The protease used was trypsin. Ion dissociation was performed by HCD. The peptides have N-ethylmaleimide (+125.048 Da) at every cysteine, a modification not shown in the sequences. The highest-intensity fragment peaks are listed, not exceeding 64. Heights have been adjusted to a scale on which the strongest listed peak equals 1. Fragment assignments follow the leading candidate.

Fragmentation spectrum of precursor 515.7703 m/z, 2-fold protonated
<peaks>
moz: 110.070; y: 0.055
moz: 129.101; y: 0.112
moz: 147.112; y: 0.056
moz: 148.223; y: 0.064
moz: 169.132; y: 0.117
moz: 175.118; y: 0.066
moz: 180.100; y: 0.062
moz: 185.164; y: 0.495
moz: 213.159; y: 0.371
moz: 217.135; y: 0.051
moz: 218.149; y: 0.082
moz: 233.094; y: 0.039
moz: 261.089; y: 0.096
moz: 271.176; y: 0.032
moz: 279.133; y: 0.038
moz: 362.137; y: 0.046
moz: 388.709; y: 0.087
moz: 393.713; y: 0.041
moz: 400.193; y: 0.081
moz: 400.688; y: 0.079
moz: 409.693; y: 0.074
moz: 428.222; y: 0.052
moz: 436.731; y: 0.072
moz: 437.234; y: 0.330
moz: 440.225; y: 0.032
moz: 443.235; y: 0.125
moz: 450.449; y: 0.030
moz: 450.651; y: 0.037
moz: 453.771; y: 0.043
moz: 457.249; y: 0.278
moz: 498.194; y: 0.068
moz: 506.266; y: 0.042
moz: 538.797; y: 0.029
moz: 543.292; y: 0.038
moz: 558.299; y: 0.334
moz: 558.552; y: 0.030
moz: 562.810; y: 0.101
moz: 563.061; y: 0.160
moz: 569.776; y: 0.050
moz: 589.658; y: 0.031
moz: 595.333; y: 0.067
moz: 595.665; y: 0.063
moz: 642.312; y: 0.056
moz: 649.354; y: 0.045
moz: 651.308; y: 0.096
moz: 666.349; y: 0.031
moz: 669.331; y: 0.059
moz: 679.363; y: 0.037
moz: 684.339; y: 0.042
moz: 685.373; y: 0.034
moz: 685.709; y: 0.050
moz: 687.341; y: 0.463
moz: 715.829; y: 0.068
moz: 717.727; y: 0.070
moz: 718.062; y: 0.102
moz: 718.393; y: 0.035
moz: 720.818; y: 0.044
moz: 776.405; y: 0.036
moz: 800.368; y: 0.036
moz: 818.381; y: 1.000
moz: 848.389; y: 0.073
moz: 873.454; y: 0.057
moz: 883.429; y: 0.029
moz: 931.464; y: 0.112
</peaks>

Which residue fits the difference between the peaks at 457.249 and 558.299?
They sit 101.050 apart, and that matches threonine (T) (residue mass 101.048).

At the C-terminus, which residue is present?
R = arginine.

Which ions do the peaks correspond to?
{"y1": 175.118, "y4": 457.249, "y5": 558.299, "y6": 687.341, "y7": 818.381, "y7^2+": 409.693, "y8": 931.464, "b2": 213.159, "y4-17": 440.225, "y6-18": 669.331, "y7-18": 800.368, "y7-18^2+": 400.688, "a2": 185.164, "internal-ME-28": 233.094, "internal-ME": 261.089, "internal-MET": 362.137}

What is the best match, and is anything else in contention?
VLMETPANR
Estimated probability: 0.99
Alternative assignments: nothing close

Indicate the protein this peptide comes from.
Cytosol aminopeptidase family, catalytic domain-domain containing protein (AAT19DRAFT_12096, A0A2T0AFA6, Rhodotorula toruloides), residues 197 to 205; number of other genes with the same peptide: 3.

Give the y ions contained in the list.
y1, y4, y5, y6, y7 and y8.